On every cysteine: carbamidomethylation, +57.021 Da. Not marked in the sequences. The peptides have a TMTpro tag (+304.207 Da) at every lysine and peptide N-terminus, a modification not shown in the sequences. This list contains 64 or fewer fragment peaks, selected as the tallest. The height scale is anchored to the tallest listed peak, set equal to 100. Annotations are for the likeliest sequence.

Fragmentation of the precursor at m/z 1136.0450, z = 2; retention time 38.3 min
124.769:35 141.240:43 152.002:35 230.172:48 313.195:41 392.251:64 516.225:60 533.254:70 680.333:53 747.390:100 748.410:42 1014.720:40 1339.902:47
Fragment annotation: y6 747.390 | y4 533.254 | b1 392.251 | y4-NH3 516.225 | b3 680.333
Best hit: SQCLASGQWSDTLPTCR
Confidence in the match: 0.90
Mods: only the fixed ones
Molecular formula: C88[13C]7H152N26[15N]2O32S2
Explained intensity: 51%
Bond coverage: 4 of 16
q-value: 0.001
Taxon: Mus musculus
Neutral mass: 2270.075 Da

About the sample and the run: Species sampled: Mus musculus. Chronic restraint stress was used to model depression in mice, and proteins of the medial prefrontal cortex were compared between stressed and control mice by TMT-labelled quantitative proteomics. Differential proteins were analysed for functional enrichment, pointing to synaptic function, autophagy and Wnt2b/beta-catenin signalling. Sample details: material: medial prefrontal cortex. Digest: trypsin. The peptides were measured on Orbitrap Fusion Lumos.